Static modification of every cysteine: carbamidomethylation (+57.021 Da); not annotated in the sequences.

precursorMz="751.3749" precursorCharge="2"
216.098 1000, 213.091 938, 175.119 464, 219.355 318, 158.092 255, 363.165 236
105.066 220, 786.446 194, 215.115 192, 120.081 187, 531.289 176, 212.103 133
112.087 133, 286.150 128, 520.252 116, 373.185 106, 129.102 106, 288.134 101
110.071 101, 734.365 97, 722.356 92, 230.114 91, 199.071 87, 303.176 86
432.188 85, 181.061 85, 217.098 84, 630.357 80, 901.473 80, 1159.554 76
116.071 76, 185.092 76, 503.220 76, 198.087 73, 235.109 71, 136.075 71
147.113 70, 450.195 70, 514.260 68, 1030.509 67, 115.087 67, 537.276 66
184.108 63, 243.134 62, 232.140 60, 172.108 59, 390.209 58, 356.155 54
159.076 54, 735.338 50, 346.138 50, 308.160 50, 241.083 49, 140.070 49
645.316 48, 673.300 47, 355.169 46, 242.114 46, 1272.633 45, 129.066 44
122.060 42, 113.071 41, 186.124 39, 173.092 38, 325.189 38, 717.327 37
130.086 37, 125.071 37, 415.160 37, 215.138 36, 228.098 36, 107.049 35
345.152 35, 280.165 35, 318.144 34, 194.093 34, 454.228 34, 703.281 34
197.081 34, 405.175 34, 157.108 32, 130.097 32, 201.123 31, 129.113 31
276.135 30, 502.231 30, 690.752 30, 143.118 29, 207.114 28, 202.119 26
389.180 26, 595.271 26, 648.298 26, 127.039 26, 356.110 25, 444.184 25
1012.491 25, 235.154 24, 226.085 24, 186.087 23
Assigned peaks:
| m/z | ion |
|---|---|
| 112.087 | imm R-NH3 |
| 129.113 | imm R |
| 157.108 | y1-H2O |
| 158.092 | y1-NH3 |
| 175.119 | y1 |
| 202.119 | a2 |
| 212.103 | b2-H2O |
| 230.114 | b2 |
| 325.189 | b3-H2O |
| 454.228 | b4-H2O |
| 514.260 | y5-NH3 |
| 531.289 | y5 |
| 630.357 | y6 |
| 786.446 | y8 |
| 901.473 | y9 |
| 1030.509 | y10 |
| 1159.554 | y11 |
| 1272.633 | y12 |
What it could be:
1. QTLEEDGVVPSTAR	0.99
Elemental formula: C62H104N18O25
Theoretical neutral mass: 1500.7420 Da
Explained intensity: 22%
Backbone bonds with an ion: 8 of 13
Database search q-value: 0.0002
From protein: 3-hydroxy-3-methylglutaryl-coenzyme A reductase 1 (HMG1, P12683)
Taxon: Saccharomyces cerevisiae
Neutral mass: 1500.735 Da
Stretches of unproven order: Q1-T2, G7-V8, P10-A13

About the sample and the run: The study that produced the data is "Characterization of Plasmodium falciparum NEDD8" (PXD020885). Source species: Saccharomyces cerevisiae. Recorded for this sample: strain: BY4741; material: anti-HA immunoprecipitate of cell lysate; genotype: rub1 deletion expressing HA-tagged P. falciparum NEDD8; treatment: anti-HA immunoprecipitation; medium: YPD; extract: in-gel tryptic digest. Protease used: trypsin. MS instrument: Q Exactive HF | fragmentation: HCD.